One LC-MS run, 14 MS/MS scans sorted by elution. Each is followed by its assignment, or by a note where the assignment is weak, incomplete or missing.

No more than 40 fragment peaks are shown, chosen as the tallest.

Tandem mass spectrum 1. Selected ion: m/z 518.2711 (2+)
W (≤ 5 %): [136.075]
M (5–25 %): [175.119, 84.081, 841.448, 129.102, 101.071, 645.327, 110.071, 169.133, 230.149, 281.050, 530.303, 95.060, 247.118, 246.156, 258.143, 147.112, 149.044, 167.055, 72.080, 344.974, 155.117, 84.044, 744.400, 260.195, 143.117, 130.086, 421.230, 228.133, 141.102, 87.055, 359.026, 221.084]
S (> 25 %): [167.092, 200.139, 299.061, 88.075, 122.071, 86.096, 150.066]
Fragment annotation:
immonium V	72.080
immonium Q-NH3	84.044
immonium Q	101.071
immonium H	110.071
a1	167.092
y1	175.119
y7^2+	421.230
y4	530.303
y5	645.327
y6	744.400
y7	841.448
Best candidate: [+57.0215]-HPVDQVQR
Certainty: low
Close rivals: H[+57.0215]PVDQVQR (very low)
Positional isomers that this scan does not fully resolve.

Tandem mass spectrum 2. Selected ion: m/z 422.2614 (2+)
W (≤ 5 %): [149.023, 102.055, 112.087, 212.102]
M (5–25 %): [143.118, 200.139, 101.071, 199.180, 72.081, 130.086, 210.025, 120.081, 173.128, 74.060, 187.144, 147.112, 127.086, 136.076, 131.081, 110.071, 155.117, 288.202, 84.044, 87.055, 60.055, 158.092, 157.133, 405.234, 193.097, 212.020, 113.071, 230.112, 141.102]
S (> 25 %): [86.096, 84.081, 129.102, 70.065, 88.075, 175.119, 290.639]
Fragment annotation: none
Best candidate: no reliable match

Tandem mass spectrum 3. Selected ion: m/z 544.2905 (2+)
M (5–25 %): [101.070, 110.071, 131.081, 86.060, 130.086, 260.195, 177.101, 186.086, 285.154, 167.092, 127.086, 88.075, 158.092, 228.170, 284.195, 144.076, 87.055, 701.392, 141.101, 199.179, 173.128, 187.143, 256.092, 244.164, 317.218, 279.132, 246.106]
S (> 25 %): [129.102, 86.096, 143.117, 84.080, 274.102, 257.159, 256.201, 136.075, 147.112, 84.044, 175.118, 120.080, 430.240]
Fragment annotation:
immonium L/I	86.096
a1	131.081
y1-NH3	158.092
y1	175.118
a2	246.106
b2-H2O	256.092
b2	274.102
y4	430.240
y7	701.392
Best candidate: [+57.0215]-TDLTAVPASR
Certainty: very low

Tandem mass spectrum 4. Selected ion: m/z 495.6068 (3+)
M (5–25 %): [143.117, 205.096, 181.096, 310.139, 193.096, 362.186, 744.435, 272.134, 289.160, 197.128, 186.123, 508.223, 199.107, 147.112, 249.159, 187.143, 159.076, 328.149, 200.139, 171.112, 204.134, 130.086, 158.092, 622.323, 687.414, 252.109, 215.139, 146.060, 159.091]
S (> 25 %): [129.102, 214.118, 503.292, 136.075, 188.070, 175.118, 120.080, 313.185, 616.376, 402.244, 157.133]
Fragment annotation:
a1	129.102
y1-NH3	158.092
internal-TG	159.076
internal-PT-CO	171.112
y1	175.118
internal-PT-H2O	181.096
a2	186.123
internal-LT-CO	187.143
internal-VP	197.128
internal-PT	199.107
b2	214.118
internal-LT	215.139
y2-NH3	272.134
y2	289.160
internal-PTE-H2O	310.139
b3	313.185
internal-PTE	328.149
y3	402.244
y4	503.292
y5	616.376
b6-H2O	622.323
y6	687.414
y7	744.435
Best candidate: [+57.0215]-VGVPTETGALTLNR
Certainty: moderate

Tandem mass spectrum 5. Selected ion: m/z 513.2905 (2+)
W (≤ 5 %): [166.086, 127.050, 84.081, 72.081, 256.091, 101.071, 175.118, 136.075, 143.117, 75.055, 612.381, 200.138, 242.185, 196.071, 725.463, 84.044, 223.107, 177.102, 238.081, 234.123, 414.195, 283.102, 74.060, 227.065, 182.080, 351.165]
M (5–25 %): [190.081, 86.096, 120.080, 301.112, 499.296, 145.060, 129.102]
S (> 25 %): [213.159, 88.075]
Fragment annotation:
immonium Q-NH3	84.044
immonium L/I	86.096
immonium Q	101.071
a1	145.060
y1	175.118
b2-H2O	283.102
b2	301.112
b3	414.195
y4	499.296
y5	612.381
y6	725.463
Best candidate: [+57.0215]-DQLLPNLR
Certainty: low

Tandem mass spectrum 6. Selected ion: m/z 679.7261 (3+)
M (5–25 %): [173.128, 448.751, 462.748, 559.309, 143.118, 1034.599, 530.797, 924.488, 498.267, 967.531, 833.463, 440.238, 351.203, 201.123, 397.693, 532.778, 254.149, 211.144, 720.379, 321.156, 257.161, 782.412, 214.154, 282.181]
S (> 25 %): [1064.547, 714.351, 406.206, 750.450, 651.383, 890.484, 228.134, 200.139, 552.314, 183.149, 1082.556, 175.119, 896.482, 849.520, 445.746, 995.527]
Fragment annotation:
internal-VT-CO	173.128
y1	175.119
a2	200.139
internal-VT	201.123
b2	228.134
y2-NH3	321.156
b8^2+	445.746
b10^2+	530.797
y4	552.314
b11^2+	559.309
y5	651.383
b6	720.379
y6	750.450
b7	833.463
y7	849.520
b8	890.484
y10	1034.599
Best candidate: [+57.0215]-VALQHNLGLGGAVVVTLYR
Certainty: moderate

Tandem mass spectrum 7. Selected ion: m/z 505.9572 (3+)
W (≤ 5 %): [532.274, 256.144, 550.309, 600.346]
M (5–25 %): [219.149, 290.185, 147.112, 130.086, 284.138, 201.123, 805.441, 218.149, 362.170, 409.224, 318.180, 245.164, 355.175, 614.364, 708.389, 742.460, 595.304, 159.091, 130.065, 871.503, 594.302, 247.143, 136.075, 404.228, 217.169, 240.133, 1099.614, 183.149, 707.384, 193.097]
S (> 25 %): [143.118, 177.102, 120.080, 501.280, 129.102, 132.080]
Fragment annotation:
immonium F	120.080
y1-H2O	129.102
y1-NH3	130.086
a1	143.118
y1	147.112
immonium W	159.091
y2-NH3	201.123
y2	218.149
internal-FV-CO	219.149
internal-FV	247.143
internal-PW-CO	256.144
internal-PW	284.138
a2	290.185
b2	318.180
internal-PWA	355.175
internal-FVD	362.170
y3	404.228
y4	501.280
b4	532.274
y9^2+	550.309
y5	614.364
y6	742.460
y7	871.503
y9	1099.614
Best candidate: [+57.0215]-IFVDIEKLPWAK
Certainty: moderate

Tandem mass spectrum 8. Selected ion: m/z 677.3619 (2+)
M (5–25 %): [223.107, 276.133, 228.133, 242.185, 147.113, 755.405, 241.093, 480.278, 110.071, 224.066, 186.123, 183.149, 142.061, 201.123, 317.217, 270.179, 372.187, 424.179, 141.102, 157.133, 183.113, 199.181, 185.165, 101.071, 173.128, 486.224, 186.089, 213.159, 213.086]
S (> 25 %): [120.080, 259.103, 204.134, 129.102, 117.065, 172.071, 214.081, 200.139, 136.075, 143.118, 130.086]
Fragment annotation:
immonium Q	101.071
a1	117.065
immonium F	120.080
y1-H2O	129.102
y1-NH3	130.086
immonium Y	136.075
y1	147.113
y2-H2O	186.123
internal-NL-CO	200.139
y2	204.134
internal-NL	228.133
b2-H2O	241.093
b2	259.103
internal-FQ	276.133
y3	317.217
b3	372.187
y4	480.278
b4	486.224
y6	755.405
Best candidate: [+57.0215]-SNLNIFQYIGK
Certainty: moderate

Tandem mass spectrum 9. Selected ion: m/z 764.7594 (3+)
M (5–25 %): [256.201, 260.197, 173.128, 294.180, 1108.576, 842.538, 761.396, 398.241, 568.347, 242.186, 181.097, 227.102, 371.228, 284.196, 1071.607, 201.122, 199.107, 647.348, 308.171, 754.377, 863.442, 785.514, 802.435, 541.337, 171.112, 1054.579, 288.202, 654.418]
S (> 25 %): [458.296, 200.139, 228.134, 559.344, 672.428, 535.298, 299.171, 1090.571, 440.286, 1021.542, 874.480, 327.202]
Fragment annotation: none
Best candidate: no peptide assigned

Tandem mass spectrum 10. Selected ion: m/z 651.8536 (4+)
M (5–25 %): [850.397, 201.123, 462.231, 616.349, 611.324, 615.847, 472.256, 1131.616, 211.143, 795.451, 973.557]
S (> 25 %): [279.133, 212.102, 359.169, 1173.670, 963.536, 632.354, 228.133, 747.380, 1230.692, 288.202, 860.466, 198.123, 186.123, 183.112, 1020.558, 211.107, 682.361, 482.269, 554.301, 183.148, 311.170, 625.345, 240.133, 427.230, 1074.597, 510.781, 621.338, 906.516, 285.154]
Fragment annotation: none
Best candidate: no reliable match

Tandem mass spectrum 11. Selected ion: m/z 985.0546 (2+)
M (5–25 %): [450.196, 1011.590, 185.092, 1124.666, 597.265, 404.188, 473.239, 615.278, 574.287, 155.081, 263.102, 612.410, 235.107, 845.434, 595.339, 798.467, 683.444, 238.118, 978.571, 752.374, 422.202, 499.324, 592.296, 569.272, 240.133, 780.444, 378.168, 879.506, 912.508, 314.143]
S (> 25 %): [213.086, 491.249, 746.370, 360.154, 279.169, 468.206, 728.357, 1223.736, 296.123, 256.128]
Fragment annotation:
internal-PG	155.081
internal-PD-CO	185.092
internal-PD	213.086
internal-DF-CO	235.107
internal-PGT-H2O	238.118
internal-PGT	256.128
internal-DF	263.102
y2	279.169
internal-PDF	360.154
internal-PGTPD	468.206
y4-H2O	473.239
y4	491.249
b5	499.324
y5-H2O	574.287
y5	592.296
b6	612.410
internal-PGTPDF	615.278
b7	683.444
y7-H2O	728.357
y7	746.370
b8	798.467
y8	845.434
b9	912.508
b10	1011.590
b11	1124.666
b12	1223.736
Best candidate: KGTVLLADNVIVPGTPDFL
Certainty: very high

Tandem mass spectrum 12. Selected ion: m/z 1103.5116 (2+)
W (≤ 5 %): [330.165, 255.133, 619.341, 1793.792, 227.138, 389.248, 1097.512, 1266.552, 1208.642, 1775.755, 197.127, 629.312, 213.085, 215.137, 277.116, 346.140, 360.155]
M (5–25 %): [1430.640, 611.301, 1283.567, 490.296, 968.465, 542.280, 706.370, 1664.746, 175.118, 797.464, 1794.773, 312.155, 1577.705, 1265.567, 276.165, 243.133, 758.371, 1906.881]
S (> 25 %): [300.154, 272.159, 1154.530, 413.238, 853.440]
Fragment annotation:
y1	175.118
internal-TL-H2O	197.127
internal-TL	215.137
internal-EI	243.133
a2	272.159
y2	276.165
internal-FE	277.116
b2	300.154
internal-IES-H2O	312.155
internal-IES	330.165
y3	389.248
b3	413.238
y4	490.296
b4	542.280
b5-H2O	611.301
y5	619.341
b5	629.312
y6	706.370
b6-H2O	758.371
y7	853.440
y8	968.465
y9	1097.512
y10	1154.530
y11-H2O	1265.567
y11-NH3	1266.552
y11	1283.567
y12	1430.640
y13	1577.705
y14	1664.746
y15-H2O	1775.755
y15	1793.792
y16	1906.881
Best candidate: [+57.0215]-IEIESFFEGEDFSETLTR
Certainty: moderate

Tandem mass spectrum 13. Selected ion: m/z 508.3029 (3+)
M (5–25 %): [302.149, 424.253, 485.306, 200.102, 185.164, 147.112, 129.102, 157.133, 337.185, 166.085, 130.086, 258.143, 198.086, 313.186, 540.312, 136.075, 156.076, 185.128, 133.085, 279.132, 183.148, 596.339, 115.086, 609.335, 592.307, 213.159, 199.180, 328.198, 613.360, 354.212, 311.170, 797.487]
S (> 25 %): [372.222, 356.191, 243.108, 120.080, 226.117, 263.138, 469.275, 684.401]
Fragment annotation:
y1-H2O	129.102
y1-NH3	130.086
y1	147.112
internal-IA-CO	157.133
internal-IA	185.128
internal-VL-CO	185.164
internal-AQ	200.102
internal-VL	213.159
internal-PQ	226.117
b2	243.108
y2-NH3	258.143
internal-LAQ	313.186
a3	328.198
y3-H2O	354.212
b3	356.191
y3	372.222
b4	469.275
y4	485.306
b5	540.312
y5-NH3	596.339
b6-H2O	609.335
y5	613.360
y6	684.401
y7	797.487
Best candidate: [+57.0215]-ANLIASVLAQIPQK
Certainty: moderate

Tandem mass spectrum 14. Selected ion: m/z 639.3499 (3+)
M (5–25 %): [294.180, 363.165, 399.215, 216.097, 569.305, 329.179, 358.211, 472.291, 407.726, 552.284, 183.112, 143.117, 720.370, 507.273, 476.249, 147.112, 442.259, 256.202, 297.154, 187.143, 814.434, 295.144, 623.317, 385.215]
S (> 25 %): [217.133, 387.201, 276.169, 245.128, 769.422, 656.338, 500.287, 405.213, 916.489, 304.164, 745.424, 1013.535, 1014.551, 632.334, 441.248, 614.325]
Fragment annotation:
y1	147.112
internal-SQ	216.097
internal-PF-CO	217.133
internal-PF	245.128
a2	276.169
y2	294.180
internal-FF	295.144
b2	304.164
internal-TLN	329.179
internal-PFI	358.211
internal-SQF	363.165
y6^2+	385.215
b3-H2O	387.201
b3	405.213
y3	441.248
internal-FTLN	476.249
b4-H2O	500.287
y8^2+	507.273
y4-NH3	552.284
y4	569.305
b5-H2O	614.325
b5	632.334
y5	656.338
internal-PFISQF	720.370
b6	745.424
y6	769.422
b7-H2O	814.434
y7	916.489
y8	1013.535
Best candidate: [+57.0215]-VFTLNLSAPFISQFFK
Certainty: moderate

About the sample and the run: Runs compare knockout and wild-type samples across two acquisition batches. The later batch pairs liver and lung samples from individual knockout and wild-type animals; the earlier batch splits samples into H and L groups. Recorded for this sample: genotype: wild type. For digestion, trypsin was used. Which fragmentation method? HCD.